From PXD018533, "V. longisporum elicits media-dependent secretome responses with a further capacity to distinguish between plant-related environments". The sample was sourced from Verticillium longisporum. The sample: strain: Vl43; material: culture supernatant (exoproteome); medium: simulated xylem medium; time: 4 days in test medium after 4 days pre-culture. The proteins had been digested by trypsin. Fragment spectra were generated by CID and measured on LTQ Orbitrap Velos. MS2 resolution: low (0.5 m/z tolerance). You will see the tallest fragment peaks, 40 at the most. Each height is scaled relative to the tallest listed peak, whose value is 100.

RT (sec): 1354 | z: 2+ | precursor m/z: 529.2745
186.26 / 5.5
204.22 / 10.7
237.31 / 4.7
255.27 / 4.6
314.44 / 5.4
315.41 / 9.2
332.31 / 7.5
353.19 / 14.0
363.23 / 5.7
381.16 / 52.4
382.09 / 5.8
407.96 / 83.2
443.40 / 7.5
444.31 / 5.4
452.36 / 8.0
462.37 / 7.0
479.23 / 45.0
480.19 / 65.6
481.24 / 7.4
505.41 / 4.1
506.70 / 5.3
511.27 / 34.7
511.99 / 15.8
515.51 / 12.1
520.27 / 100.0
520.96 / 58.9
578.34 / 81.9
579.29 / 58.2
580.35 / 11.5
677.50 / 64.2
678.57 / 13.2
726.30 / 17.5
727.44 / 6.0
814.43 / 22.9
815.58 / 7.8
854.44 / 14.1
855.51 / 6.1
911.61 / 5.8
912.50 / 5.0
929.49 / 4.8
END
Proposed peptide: (fo)-SGAHVVFQGK
Match confidence: high
Modifications: formylation on the N-terminus | Chemical formula: C47H72N14O14 | Calculated mass: 1056.5352 Da | Intensity explained: 71% | Cleavages seen: 7 of 9 | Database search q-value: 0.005 | Residues whose order the peaks leave open: S1-G2, G9-K10
Matched peaks: 520.27: precursor-H2O++ | 407.96: y(7)++ | 578.34: y(5)+ | 480.19: b(5)+ | 677.50: y(6)+ | 381.16: b(4)+ | 479.23: y(4)+ | 814.43: y(7)+ | 726.30: b(7)+ | 854.44: b(8)+ | 353.19: a(4)+ | 678.57: y(6)+ M+1 | 204.22: y(2)+ | 815.58: y(7)+ M+1 | 332.31: y(3)+ | 443.40: y(8)++ | 481.24: b(5)+ M+1 | 855.51: b(8)+ M+1 | 727.44: b(7)+ M+1 | 382.09: b(4)+ M+1 | 363.23: b(4)-H2O+ | 186.26: y(2)-H2O+